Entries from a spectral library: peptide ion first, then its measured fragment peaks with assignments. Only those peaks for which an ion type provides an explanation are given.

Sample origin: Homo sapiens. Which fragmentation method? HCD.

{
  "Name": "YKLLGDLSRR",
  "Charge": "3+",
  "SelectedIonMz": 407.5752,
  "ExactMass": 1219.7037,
  "peak_list": [[112.086, 5.82, "Imm-R-NH3"], [136.075, 100.00, "Imm-Y"], [175.118, 32.58, "y1"], [199.179, 21.78, "internal LL-CO"], [227.174, 5.63, "internal LL"], [266.170, 34.97, "y4++"], [292.164, 6.26, "b2"], [352.193, 13.31, "y6++"], [401.220, 13.63, "y3-NH3"], [465.277, 94.23, "y8++"], [529.326, 20.03, "y9++"], [531.326, 12.35, "y4"], [686.353, 12.85, "y6-NH3"], [703.375, 5.62, "y6"], [799.436, 5.39, "y7-NH3"]]
}
Match probability: 0.99

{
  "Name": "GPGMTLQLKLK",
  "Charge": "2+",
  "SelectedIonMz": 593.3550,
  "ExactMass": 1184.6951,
  "peak_list": [[127.087, 70.86, "a2"], [129.103, 84.37, "y1-H2O"], [130.086, 37.58, "y1-NH3"], [147.113, 56.23, "y1"], [155.082, 55.46, "b2"], [212.103, 88.28, "b3"], [242.150, 22.95, "internal LQ"], [242.187, 32.78, "y2-H2O"], [260.197, 51.42, "y2"], [343.198, 23.26, "internal TLQ"], [388.292, 34.44, "y3"], [456.282, 23.05, "internal TLQL"], [501.375, 23.91, "y4"], [564.842, 12.90, "y10++"], [584.352, 13.53, "parent-H2O++"], [612.415, 10.11, "y5-NH3"], [629.438, 30.38, "y5"], [742.523, 45.23, "y6"], [843.567, 100.00, "y7"], [974.600, 24.37, "y8"], [1031.626, 88.94, "y9"], [1039.596, 11.64, "b10"]]
}
Match probability: 0.99

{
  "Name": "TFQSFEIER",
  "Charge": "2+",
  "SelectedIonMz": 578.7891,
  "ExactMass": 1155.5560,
  "peak_list": [[120.082, 25.71, "Imm-F"], [175.120, 16.25, "y1"], [198.088, 3.26, "internal QS-H2O"], [216.099, 3.09, "internal QS"], [221.130, 100.00, "a2"], [243.135, 5.73, "internal EI"], [249.125, 16.55, "b2"], [276.135, 3.63, "internal FQ"], [277.118, 3.25, "internal FE"], [287.137, 3.33, "y2-NH3"], [304.163, 9.17, "y2"], [364.152, 3.51, "internal SFE"], [377.184, 2.86, "b3"], [417.248, 15.61, "y3"], [445.724, 18.41, "y7-H2O++"], [528.282, 3.15, "y4-H2O"], [546.292, 13.48, "y4"], [693.360, 22.62, "y5"], [762.380, 2.49, "y6-H2O"], [780.392, 68.90, "y6"], [890.442, 11.46, "y7-H2O"], [891.430, 25.76, "y7-NH3"], [908.452, 61.38, "y7"]]
}
Match probability: 0.99

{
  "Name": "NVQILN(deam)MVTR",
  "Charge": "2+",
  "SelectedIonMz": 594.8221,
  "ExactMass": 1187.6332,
  "peak_list": [[175.119, 10.15, "y1"], [186.123, 100.00, "a2"], [214.118, 38.26, "b2"], [214.153, 12.71, "internal QI-CO"], [228.133, 8.22, "internal VQ"], [242.149, 9.44, "internal QI"], [259.140, 4.54, "y2-NH3"], [276.166, 8.48, "y2"], [325.147, 6.87, "b3-NH3"], [342.176, 51.51, "b3"], [358.208, 6.17, "y3-NH3"], [375.234, 13.27, "y3"], [455.260, 13.31, "b4"], [479.262, 20.57, "y8-H2O++"], [506.274, 74.41, "y4"], [604.275, 4.41, "y5-NH3"], [621.300, 82.96, "y5"], [734.384, 98.88, "y6"], [847.468, 56.79, "y7"], [957.516, 9.31, "y8-H2O"], [958.501, 20.68, "y8-NH3"], [975.525, 61.43, "y8"]]
}
Match probability: 0.99

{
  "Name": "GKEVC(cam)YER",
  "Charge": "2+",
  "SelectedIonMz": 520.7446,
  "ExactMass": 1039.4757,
  "peak_list": [[136.075, 3.63, "Imm-Y"], [158.092, 2.91, "y1-NH3"], [175.119, 23.05, "y1"], [186.123, 25.83, "b2"], [260.106, 3.65, "internal VC(cam)"], [287.135, 3.45, "y2-NH3"], [287.171, 2.98, "a3"], [297.155, 2.69, "b3-H2O"], [298.139, 4.35, "b3-NH3"], [304.161, 3.66, "y2"], [315.166, 8.95, "b3"], [371.137, 3.12, "internal EVC(cam)-H2O"], [389.147, 2.77, "internal EVC(cam)"], [450.197, 5.75, "y3-NH3"], [453.143, 2.86, "internal C(cam)YE"], [467.223, 8.06, "y3"], [512.233, 2.64, "parent-NH3++"], [610.227, 6.04, "y4-NH3"], [627.254, 31.93, "y4"], [726.322, 77.15, "y5"], [837.354, 8.77, "y6-H2O"], [855.364, 100.00, "y6"]]
}
Match probability: 0.99

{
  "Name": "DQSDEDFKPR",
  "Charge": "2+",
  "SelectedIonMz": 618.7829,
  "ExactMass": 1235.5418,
  "peak_list": [[175.121, 12.60, "y1"], [226.084, 13.24, "b2-H2O"], [227.068, 20.91, "b2-NH3"], [244.095, 56.35, "b2"], [272.174, 58.98, "y2"], [313.118, 11.83, "b3-H2O"], [331.127, 10.95, "b3"], [400.269, 17.35, "y3"], [497.238, 20.57, "y8++"], [547.341, 43.68, "y4"], [552.265, 9.55, "y9-H2O++"], [552.759, 27.27, "y9-NH3++"], [561.268, 12.02, "y9++"], [609.775, 10.34, "parent-H2O++"], [662.367, 24.74, "y5"], [791.412, 26.93, "y6"], [906.438, 33.52, "y7"], [975.458, 9.40, "y8-H2O"], [993.472, 100.00, "y8"]]
}
Match probability: 0.99